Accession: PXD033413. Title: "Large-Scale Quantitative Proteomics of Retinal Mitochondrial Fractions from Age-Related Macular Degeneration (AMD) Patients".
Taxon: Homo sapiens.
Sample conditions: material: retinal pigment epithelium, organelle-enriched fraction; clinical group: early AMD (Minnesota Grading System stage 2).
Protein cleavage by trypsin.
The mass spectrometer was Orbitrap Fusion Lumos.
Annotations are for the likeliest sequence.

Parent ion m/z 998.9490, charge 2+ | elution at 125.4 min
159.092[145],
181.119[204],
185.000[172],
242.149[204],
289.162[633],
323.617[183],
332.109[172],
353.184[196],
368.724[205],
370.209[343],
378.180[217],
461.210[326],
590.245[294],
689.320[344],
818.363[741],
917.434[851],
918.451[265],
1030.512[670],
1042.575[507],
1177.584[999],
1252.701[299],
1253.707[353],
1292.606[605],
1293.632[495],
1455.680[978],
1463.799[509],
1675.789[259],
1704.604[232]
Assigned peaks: 289.16 y2 +NR, 461.21 y4 +GD, 590.25 y5 +E, 689.32 y6 +V, 818.36 y7 +E, 917.43 y8 +V, 1030.51 y9 +L, 1177.58 y10 +F, 1292.61 y11 +D, 1455.68 y12 +Y, 1675.79 y14 +GY
Sequences that fit: {"FSSGYYDFLVEVEGDNR": 0.99}
PTMs: none
Calculated monoisotopic mass: 1995.8850 Da
Precursor error: -0.8 ppm
Matched intensity: 59%
Bonds covered: 11 of 16
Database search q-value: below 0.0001
Protein: Dolichyl-diphosphooligosaccharide--protein glycosyltransferase subunit 2 (RPN2, P04844)
Position in protein: 341-357
Observed mass: 1995.883 Da